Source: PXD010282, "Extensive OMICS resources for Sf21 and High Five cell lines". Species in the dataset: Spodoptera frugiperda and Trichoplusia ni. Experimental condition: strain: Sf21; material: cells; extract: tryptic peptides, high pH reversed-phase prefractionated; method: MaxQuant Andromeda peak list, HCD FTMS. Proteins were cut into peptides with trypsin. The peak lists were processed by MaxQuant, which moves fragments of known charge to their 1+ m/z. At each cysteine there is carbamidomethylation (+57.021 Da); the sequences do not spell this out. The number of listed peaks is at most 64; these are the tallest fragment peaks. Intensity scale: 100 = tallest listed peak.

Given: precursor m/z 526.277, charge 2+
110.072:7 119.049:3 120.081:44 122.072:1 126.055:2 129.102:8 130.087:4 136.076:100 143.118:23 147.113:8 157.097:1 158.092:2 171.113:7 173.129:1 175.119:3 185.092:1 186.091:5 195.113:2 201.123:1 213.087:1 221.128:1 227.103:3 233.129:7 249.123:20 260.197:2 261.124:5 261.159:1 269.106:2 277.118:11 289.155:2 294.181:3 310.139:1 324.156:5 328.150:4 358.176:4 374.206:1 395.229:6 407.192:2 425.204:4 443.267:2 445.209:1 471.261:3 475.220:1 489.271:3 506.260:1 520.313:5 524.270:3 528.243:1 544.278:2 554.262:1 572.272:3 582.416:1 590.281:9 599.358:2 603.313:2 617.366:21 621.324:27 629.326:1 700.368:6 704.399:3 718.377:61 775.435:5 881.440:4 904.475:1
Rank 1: FEASPPYIK
Conf.: 98%
Also possible: -
Mods: none
Chemical formula: C51H74N10O14
Monoisotopic mass: 1050.5386 Da
Intensity explained: 54%
Backbone bonds with an ion: 7 of 8
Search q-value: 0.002
Order taken from the database: P6-Y7
What each peak is: [(120.08, "imm F"), (129.10, "y1-18"), (130.09, "y1-17"), (136.08, "imm Y"), (147.11, "y1"), (157.10, "int. SP-28"), (185.09, "int. SP"), (195.11, "int. PP"), (233.13, "int. PY-28"), (249.12, "a2"), (260.20, "y2"), (261.12, "int. PY"), (277.12, "b2"), (358.18, "int. PPY"), (374.21, "int. PYI"), (445.21, "int. SPPY"), (471.26, "int. PPYI"), (520.31, "y4"), (617.37, "y5"), (704.40, "y6"), (775.44, "y7"), (904.48, "y8")]
Further peaks fit a co-eluting peptide: GLYPPETFK, charge 2, m/z 526.28; its peaks: b2 171.11, y2 294.18, y3 395.23, y4 524.27, y5 621.32, y6 718.38, y7 881.44